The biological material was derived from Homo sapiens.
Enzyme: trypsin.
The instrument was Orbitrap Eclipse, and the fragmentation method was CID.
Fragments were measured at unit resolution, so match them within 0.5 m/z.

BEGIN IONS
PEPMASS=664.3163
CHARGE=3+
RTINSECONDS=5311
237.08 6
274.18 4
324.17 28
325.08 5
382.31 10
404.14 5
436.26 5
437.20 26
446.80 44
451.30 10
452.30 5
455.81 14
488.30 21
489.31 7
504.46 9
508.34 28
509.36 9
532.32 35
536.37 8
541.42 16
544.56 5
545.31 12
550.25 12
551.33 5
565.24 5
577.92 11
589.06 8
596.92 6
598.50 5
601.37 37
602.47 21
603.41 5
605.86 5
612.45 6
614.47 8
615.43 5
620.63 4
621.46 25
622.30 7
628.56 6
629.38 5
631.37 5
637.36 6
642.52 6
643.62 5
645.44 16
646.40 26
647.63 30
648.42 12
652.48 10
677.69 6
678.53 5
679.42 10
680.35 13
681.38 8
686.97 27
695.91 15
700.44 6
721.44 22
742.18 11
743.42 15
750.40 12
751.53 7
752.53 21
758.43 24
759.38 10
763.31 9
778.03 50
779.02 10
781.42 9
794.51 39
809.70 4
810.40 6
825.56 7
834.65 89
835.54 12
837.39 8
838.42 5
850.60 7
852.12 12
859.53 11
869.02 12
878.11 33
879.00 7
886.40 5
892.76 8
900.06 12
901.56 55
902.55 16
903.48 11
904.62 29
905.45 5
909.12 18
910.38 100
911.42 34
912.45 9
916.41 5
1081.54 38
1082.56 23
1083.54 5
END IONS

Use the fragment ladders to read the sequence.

Precursor (3+) at m/z 664.3163: neutral mass 1989.927 Da.

y fragments, read from the C-terminus, starting with one water and one proton (19.018):
y2 237.08: +218.06 = possibly A + F, or A + M(+15.99), or M + S
y3 324.17: +87.09 = S
y4 437.20: +113.03 = L/I
y5 550.25: +113.05 = L/I
y6 679.42: +129.17 = E
y7 750.40: +70.98 = A
y8 837.39: +86.99 = S
y10 1081.54: +244.15 = possibly D + E, or F + P, or L/I + M, or M(+15.99) + P
Going from the last y ion to the whole peptide (MH+): 909.39 = an unread stretch

Start at 1.007 (a proton) and follow the b series from the N-terminus:
b1 436.26: +435.25 = M with the terminal +304.21
b2 565.24: +128.98 = E
b3 680.35: +115.11 = D
b4 781.42: +101.07 = T
b5 910.38: +128.96 = E

That gives [+304.2071]-MEDTE[gap 244.15]SAELLS[gap 218.06]; these steps do not settle the rest. Leu and Ile weigh the same, so both are written L.

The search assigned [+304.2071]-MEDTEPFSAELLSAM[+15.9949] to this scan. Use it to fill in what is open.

244.15 = PF (calculated 244.121)
218.06 = AM[+15.9949] (calculated 218.073)
The peptide's calculated mass is 1989.924 Da.

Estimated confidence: confident
Assignments: [(237.08, "y(2)"), (324.17, "y(3)"), (436.26, "b(1)"), (437.20, "y(4)"), (550.25, "y(5)"), (551.33, "y(5) isotope"), (565.24, "b(2)"), (577.92, "b(7)++"), (621.46, "b(8)++"), (679.42, "y(6)"), (680.35, "b(3)"), (721.44, "b(10)++"), (750.40, "y(7)"), (751.53, "y(7) isotope"), (763.31, "b(4)-H2O"), (778.03, "b(11)++"), (781.42, "b(4)"), (834.65, "b(12)++"), (837.39, "y(8)"), (878.11, "b(13)++"), (904.62, "b(14)-H2O++"), (910.38, "b(5)"), (911.42, "b(5) isotope"), (1081.54, "y(10)"), (1082.56, "y(10) isotope")]